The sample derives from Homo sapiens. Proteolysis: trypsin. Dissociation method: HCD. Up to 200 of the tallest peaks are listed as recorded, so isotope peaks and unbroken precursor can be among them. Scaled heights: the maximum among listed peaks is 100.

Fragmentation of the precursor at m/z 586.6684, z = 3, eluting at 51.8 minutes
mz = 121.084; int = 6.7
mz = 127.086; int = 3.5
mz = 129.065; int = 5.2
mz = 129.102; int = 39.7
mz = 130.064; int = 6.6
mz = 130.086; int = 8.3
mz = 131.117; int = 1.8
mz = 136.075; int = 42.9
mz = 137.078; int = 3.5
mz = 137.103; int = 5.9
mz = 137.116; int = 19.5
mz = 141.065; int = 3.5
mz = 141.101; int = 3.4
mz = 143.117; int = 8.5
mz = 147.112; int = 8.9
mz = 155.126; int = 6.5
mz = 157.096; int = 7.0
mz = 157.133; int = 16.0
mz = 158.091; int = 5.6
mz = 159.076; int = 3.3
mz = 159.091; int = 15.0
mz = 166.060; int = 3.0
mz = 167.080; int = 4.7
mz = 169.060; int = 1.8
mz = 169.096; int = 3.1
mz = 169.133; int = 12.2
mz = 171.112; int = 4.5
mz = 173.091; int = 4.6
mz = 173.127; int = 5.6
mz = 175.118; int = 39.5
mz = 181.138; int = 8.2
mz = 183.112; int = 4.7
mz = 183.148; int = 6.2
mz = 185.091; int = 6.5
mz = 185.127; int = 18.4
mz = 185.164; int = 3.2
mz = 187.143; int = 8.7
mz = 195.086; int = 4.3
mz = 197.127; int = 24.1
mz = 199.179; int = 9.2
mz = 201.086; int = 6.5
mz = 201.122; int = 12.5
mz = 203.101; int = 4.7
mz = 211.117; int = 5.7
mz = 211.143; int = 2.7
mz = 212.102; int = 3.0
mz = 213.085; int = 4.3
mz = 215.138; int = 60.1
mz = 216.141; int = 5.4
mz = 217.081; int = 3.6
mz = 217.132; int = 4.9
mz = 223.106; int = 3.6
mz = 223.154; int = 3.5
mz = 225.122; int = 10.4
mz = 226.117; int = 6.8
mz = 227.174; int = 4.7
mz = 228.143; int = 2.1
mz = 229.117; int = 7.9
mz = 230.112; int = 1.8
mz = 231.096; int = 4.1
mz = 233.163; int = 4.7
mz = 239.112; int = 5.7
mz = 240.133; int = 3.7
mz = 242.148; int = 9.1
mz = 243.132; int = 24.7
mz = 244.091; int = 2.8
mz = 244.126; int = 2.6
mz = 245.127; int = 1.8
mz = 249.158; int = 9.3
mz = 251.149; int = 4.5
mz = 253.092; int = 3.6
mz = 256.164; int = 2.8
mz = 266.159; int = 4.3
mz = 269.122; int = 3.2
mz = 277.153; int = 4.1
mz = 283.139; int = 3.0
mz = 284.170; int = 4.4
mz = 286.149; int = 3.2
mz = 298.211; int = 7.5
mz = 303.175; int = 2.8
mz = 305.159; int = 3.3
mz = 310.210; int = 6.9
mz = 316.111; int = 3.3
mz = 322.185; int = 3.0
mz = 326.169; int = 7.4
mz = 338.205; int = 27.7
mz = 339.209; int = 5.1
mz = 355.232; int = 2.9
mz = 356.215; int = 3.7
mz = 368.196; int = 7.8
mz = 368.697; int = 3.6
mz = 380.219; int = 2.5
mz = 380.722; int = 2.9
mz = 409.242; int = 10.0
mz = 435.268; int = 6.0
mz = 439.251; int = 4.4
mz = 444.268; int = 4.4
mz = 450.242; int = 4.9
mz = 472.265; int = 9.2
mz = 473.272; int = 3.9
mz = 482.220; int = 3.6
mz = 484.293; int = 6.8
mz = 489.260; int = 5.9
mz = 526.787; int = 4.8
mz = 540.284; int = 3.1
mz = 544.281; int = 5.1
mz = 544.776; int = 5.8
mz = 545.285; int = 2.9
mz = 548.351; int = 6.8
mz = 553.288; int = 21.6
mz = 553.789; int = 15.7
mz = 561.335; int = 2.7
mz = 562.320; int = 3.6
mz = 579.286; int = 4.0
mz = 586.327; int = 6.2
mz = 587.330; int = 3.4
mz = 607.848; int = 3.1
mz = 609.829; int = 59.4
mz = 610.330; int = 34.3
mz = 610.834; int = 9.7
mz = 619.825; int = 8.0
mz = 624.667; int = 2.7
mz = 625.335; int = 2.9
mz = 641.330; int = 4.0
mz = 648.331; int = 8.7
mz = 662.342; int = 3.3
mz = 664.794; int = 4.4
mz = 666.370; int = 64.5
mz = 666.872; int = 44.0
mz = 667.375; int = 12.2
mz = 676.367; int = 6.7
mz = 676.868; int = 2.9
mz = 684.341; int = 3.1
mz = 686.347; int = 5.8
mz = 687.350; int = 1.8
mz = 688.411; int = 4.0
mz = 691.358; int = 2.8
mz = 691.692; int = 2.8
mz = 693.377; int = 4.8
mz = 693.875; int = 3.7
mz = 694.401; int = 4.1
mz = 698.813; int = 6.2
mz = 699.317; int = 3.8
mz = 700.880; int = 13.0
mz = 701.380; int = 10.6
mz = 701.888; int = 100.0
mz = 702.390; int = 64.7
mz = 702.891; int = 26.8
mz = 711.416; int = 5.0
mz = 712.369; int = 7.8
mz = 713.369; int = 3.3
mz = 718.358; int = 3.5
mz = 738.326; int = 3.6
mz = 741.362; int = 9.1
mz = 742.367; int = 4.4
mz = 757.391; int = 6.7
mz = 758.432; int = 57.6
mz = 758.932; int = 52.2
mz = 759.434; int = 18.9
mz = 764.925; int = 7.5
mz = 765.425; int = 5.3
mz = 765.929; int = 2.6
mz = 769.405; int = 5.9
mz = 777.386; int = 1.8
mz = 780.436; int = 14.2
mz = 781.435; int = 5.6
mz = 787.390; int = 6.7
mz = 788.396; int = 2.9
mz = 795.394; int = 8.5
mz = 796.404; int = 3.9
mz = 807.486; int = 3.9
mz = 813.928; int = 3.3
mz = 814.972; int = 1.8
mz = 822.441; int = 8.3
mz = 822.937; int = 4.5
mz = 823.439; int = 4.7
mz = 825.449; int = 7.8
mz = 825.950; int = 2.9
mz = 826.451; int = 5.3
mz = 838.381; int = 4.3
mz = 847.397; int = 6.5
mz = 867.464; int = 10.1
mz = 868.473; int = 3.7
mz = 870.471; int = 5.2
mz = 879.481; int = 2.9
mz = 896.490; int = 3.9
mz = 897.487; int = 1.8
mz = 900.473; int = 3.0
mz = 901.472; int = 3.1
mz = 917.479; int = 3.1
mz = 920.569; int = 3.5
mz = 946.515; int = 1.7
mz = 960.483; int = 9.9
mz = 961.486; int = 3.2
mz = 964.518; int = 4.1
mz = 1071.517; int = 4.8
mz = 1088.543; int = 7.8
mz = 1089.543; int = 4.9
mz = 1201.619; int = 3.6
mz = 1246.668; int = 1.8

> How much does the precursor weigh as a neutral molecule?
The calculation (m/z − 1.00728) × 3 returns 1756.983 Da.

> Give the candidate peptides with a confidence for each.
{"ELLALIQLEREFQR": 0.99}

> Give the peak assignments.
* 175.118 = y(1)+ +R
* 303.175 = y(2)+ +Q
* 450.242 = y(3)+ +F
* 579.286 = y(4)+ +E
* 368.196 = y(5)++ +R
* 489.260 = y(7)++ +LE
* 553.288 = y(8)++ +Q
* 609.829 = y(9)++ +I
* 666.370 = y(10)++ +L
* 701.888 = y(11)++ +A
* 758.432 = y(12)++ +L
* 814.972 = y(13)++ +L
* 243.132 = b(2)+ +EL
* 356.215 = b(3)+ +L
* 158.091 = y(1)-NH3+
* 286.149 = y(2)-NH3+
* 718.358 = y(5)-NH3+
* 847.397 = y(6)-NH3+
* 960.483 = y(7)-NH3+
* 1088.543 = y(8)-NH3+
* 544.281 = y(8)-H2O++
* 544.776 = y(8)-NH3++
* 1201.619 = y(9)-NH3+
* 693.377 = y(11)-NH3++
* 225.122 = b(2)-H2O+
* 338.205 = b(3)-H2O+
* 409.242 = b(4)-H2O+
* 215.138 = a(2)+
* 157.133 = internal-LA-CO
* 185.127 = internal-LA
* 199.179 = internal-LL-CO
* 227.174 = internal-LL
* 242.148 = internal-IQ
* 298.211 = internal-LLA
* 355.232 = internal-LIQ
* 216.141 = a(2)+ iso1
* 339.209 = b(3)-H2O+ iso1
* 368.697 = y(5)++ iso1
* 553.789 = y(8)++ iso1
* 610.330 = y(9)++ iso1
* 610.834 = y(9)++ iso2
* 666.872 = y(10)++ iso1
* 667.375 = y(10)++ iso2
* 693.875 = y(11)-NH3++ iso1
* 702.390 = y(11)++ iso1
* 702.891 = y(11)++ iso2
* 758.932 = y(12)++ iso1
* 759.434 = y(12)++ iso2
* 961.486 = y(7)-NH3+ iso1
* 1089.543 = y(8)-NH3+ iso1

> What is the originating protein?
Extracellular matrix protein 1 (ECM1, Q16610), residues 334 to 347.

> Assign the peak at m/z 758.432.
Ion y(12)++ is the peak at m/z 758.432: the last 12 residues (LALIQLEREFQR), charge 2+.